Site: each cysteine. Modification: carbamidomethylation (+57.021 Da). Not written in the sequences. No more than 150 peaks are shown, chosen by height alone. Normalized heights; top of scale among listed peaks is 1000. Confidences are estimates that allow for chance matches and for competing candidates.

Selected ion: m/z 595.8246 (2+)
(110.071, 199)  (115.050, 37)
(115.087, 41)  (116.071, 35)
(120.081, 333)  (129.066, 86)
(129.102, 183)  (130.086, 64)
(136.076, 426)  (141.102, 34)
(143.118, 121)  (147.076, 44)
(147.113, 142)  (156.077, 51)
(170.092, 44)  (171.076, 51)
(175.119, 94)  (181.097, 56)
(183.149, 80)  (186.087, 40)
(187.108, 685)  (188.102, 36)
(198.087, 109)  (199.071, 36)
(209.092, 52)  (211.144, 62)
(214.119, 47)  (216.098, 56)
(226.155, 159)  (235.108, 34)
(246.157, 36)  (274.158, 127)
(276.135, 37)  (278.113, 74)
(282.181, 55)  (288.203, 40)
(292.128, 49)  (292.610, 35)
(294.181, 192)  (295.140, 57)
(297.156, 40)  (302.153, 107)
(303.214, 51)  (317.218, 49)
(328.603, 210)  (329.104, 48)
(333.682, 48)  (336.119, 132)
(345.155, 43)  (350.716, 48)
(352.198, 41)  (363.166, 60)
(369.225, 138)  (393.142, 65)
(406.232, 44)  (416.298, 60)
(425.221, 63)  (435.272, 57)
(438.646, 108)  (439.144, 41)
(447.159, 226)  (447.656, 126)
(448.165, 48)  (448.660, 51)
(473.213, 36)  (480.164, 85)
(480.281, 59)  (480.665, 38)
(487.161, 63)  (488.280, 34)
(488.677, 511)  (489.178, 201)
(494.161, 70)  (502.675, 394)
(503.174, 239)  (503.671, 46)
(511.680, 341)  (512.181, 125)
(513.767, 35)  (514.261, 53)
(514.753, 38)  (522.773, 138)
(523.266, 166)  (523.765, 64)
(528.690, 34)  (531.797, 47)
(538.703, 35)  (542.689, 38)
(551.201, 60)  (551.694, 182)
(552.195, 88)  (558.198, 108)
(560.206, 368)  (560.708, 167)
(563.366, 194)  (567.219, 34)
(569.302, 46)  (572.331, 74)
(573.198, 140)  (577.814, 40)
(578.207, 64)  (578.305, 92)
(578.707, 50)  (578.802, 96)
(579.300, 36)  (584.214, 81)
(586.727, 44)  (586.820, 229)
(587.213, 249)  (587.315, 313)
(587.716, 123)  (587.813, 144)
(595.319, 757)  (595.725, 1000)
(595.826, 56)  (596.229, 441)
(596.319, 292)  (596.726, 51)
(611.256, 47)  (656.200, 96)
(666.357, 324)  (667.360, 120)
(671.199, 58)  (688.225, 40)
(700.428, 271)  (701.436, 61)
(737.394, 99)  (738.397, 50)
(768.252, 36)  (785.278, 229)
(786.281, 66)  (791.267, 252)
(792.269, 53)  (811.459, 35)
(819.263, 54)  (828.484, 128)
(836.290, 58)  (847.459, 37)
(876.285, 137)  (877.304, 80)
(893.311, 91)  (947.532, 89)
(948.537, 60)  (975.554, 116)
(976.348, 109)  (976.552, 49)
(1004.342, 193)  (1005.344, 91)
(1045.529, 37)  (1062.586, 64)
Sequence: QSFQHFLRK - very high, 99%
Mods: none
Molecular formula: C55H83N17O13
Theoretical neutral mass: 1189.6356 Da
Mass error: -0.8 ppm
Bonds covered: 8 of 8
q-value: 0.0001
Protein: Regulator of G-protein signaling 9 (RGS9, O46469)
Precursor neutral mass: 1189.635 Da
Residues whose order the peaks leave open: none
Peaks accounted for: immonium H = 110.071; immonium F = 120.081; y1-H2O = 129.102; y1-NH3 = 130.086; y1 = 147.113; a2 = 188.102; b2-H2O = 198.087; b2-NH3 = 199.071; b2 = 216.098; y2 = 303.214; b3-H2O = 345.155; y5²⁺ = 350.716; b3 = 363.166; y6-NH3²⁺ = 406.232; y3 = 416.298; b4-H2O = 473.213; y7²⁺ = 488.280; b8-H2O²⁺ = 513.767; b8-NH3²⁺ = 514.261; b8²⁺ = 522.773; y8²⁺ = 531.797; y4 = 563.366; p-H2O²⁺ = 586.820; p-NH3²⁺ = 587.315; p-NH3²⁺ 13C = 587.813; p²⁺ = 595.826; b5-NH3 = 611.256; y5 = 700.428; y5 13C = 701.436; y6-NH3 = 811.459; y6 = 828.484; y7 = 975.554; y7 13C = 976.552; y8 = 1062.586

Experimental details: organism=Bos taurus. The protease used was trypsin. Mass spectrometer Orbitrap Exploris 480, fragmentation HCD.